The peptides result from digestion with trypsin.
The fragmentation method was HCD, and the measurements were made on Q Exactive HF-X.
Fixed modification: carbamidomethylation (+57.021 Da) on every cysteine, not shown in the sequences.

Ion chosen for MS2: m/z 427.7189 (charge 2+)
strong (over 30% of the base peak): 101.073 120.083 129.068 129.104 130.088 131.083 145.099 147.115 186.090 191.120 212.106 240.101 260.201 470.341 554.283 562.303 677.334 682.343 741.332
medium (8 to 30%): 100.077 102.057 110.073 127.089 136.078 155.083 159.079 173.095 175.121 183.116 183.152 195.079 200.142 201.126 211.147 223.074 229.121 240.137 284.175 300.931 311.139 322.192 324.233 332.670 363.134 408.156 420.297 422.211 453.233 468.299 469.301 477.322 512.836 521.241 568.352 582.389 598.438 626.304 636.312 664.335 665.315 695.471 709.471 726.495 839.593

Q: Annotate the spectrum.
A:
175.12 → y(1) +R
322.19 → y(2) +F
453.23 → y(3) +M
554.28 → y(4) +T
682.34 → y(5) +Q
173.10 → b(2) +AT
664.34 → y(5)-H2O
665.32 → y(5)-NH3
332.67 → y(5)-H2O++
155.08 → b(2)-H2O
145.10 → a(2)
101.07 → imm Q
120.08 → imm F

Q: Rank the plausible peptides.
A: ATQTMFR
Conf.: 0.99

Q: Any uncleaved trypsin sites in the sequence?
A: No missed cleavages.